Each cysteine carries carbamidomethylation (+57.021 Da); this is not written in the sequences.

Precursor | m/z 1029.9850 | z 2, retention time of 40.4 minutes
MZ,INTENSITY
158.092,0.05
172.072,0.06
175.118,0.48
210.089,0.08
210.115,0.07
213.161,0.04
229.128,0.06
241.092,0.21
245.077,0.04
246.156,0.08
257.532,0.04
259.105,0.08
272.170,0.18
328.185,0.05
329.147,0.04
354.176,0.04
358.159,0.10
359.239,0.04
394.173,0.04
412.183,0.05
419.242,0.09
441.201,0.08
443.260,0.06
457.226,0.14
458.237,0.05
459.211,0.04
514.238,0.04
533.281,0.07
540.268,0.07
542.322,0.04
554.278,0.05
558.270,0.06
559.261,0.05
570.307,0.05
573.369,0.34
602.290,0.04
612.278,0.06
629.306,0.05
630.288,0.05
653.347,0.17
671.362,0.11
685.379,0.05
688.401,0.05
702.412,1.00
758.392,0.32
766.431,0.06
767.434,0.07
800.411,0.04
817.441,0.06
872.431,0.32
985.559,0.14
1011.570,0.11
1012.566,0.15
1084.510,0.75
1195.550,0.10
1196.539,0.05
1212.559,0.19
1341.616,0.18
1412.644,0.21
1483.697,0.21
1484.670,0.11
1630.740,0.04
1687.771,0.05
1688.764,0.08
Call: NGSLGFAAEQPDNPQNFPR
Confidence in the match: very strong
Close rivals: none in contention
Modified residues: none
Elemental formula: C89H131N27O30
Monoisotopic mass: 2057.9555 Da
Explained intensity: 50%
Bond coverage: 15 of 18
Residues whose order the peaks leave open: N1-G2, P11-D12, P14-Q15
Annotation: 175.12 [y1] | 272.17 [y2] | 419.24 [y3] | 533.28 [y4] | 758.39 [y6] | 872.43 [y7] | 1084.51 [y9] | 1212.56 [y10] | 1341.62 [y11] | 1412.64 [y12] | 1483.70 [y13] | 1630.74 [y14] | 1687.77 [y15] | 172.07 [b2] | 259.11 [b3] | 158.09 [y1-17] | 1195.55 [y10-17] | 241.09 [b3-18] | 354.18 [b4-18] | 412.18 [b5-17] | 558.27 [b6-18] | 629.31 [b7-18] | 630.29 [b7-17] | 329.15 [int. AEQ] | 1688.76 [y15 isotope]

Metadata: Digestion of the proteins employed trypsin. Instrument of acquisition: Q Exactive HF-X.